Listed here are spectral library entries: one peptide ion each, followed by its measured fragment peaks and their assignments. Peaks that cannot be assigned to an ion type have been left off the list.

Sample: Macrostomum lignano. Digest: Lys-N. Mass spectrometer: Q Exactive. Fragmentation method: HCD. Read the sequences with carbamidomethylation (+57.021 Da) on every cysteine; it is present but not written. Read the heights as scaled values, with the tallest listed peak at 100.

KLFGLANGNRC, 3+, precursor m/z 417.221
120.08 54 immonium F
133.04 24 immonium C(cam)
143.12 14 int. GL-CO
171.11 9 int. GL
172.07 9 int. NG
179.05 65 y1
186.09 11 int. AN
205.10 12 int. FG
214.19 13 a2
224.18 10 b2-H2O
233.17 8 int. LF-CO
242.19 14 b2
261.16 8 int. LF
318.12 18 y2-NH3
318.18 37 int. LFG
335.15 24 y2
371.24 14 b3-H2O
389.22 12 int. FGLA
389.25 10 b3
428.27 8 b4-H2O
429.25 9 b4-NH3
432.17 10 y3-NH3
446.28 67 b4
449.19 24 y3
506.21 100 y4
531.37 34 a5
559.36 80 b5
602.41 8 a6
603.23 78 y5-NH3
620.26 91 y5
630.40 11 b6
674.27 55 y6-NH3
691.30 19 y6
Match confidence: very high, 99%

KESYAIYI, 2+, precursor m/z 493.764
102.06 2 immonium E
132.10 21 y1
136.08 100 immonium Y
223.11 2 int. SY-CO
230.15 2 a2
235.11 1 int. YA
240.13 3 b2-H2O
251.10 3 int. SY
258.15 6 b2
277.15 1 y2-H2O
295.17 18 y2
304.13 1 int. SYA-H2O
322.14 8 int. SYA
345.18 2 b3
348.19 1 int. YAI
362.14 2 int. ESY-H2O
380.14 2 int. ESY
435.22 3 int. SYAI
451.18 2 int. ESYA
480.25 1 a4
508.24 3 b4
551.28 3 a5
561.27 2 b5-H2O
579.28 10 b5
664.37 7 a6
674.35 3 b6-H2O
692.36 13 b6
827.43 1 a7
855.43 2 b7
Match confidence: very high, 99%

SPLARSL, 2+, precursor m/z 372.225
112.09 11 immonium R-NH3
132.10 11 y1
157.10 53 a2
185.09 23 b2
201.12 8 y2-H2O
328.71 43 y6++
341.23 5 int. LAR
375.24 6 y3
446.27 83 y4
559.36 100 y5
656.41 10 y6
Match confidence: high, 85%
Lower-ranked matches: SPLAISR (very low, 5%)

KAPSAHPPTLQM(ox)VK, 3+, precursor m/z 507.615
101.07 4 immonium Q
101.11 4 a1
110.07 36 immonium H
129.10 100 y1-H2O
130.09 6 y1-NH3
147.11 9 y1
182.13 4 b2-H2O
183.11 7 b2-NH3
200.14 5 b2
238.12 5 int. APS-H2O
246.18 4 y2
256.13 5 int. APS
278.13 3 int. SAH-H2O
288.15 4 b6-NH3++
296.14 3 int. SAH
336.18 3 b7-H2O++
384.71 6 b8-H2O++
393.19 20 int. PSAH
393.22 3 y3
416.73 5 y7++
433.26 8 y8-CH4SO++
441.24 3 y12+++
465.26 16 y8++
537.30 4 int. PPTLQ
574.31 3 b6-H2O
575.30 3 b6-NH3
592.32 5 b6
629.35 7 y12-CH4SO++
661.35 7 y12++
664.87 3 y13-CH4SO++
696.87 3 y13++
735.41 2 y6
769.40 5 b8-NH3
832.46 8 y7
865.52 20 y8-CH4SO
929.51 22 y8
Match confidence: very high, 99%